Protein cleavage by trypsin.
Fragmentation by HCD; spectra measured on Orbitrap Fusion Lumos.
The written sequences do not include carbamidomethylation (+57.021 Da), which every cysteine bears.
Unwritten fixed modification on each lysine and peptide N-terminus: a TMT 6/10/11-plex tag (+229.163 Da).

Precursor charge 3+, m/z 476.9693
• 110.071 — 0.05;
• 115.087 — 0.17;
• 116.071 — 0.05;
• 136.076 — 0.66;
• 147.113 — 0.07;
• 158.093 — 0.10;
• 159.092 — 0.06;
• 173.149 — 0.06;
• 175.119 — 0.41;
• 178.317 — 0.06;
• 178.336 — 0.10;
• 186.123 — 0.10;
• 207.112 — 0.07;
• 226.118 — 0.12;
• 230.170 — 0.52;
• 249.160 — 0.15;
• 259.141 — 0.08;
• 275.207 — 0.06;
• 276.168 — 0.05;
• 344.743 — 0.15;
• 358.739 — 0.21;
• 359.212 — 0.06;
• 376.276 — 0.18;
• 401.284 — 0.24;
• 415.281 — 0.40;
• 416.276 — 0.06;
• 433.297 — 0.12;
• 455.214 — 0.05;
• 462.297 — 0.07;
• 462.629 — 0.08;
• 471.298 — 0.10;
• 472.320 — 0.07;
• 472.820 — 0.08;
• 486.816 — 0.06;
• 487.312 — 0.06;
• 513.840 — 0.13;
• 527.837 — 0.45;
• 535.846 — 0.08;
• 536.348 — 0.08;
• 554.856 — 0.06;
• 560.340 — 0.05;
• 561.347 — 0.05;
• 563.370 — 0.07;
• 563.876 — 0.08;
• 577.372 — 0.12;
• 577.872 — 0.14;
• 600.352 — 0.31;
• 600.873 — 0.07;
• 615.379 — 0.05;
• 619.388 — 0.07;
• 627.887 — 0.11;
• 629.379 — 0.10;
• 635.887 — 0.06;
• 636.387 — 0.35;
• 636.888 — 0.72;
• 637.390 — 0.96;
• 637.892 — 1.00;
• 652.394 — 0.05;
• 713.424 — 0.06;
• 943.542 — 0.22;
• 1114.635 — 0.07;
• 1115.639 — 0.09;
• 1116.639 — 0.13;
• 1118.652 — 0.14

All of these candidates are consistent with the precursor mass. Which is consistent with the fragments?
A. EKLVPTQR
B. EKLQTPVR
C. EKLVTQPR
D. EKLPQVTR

Candidate D: EKLPQVTR. Matched b and y ion counts: 9 for A, 9 for B, 8 for C and 11 for D.

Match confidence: 0.99
Labelled peaks:
y1-NH3 158.093
y1 175.119
whole tag 230.170
y2-NH3 259.141
y2 276.168
b2²⁺ 358.739
b1 359.212
b3²⁺ 415.281
parent-NH3³⁺ 471.298
b5²⁺ 527.837
y7²⁺ 535.846
y7²⁺ 13C 536.348
b6²⁺ 577.372
b6²⁺ 13C 577.872
y5 600.352
b7-NH3²⁺ 619.388
b7²⁺ 627.887
y6 713.424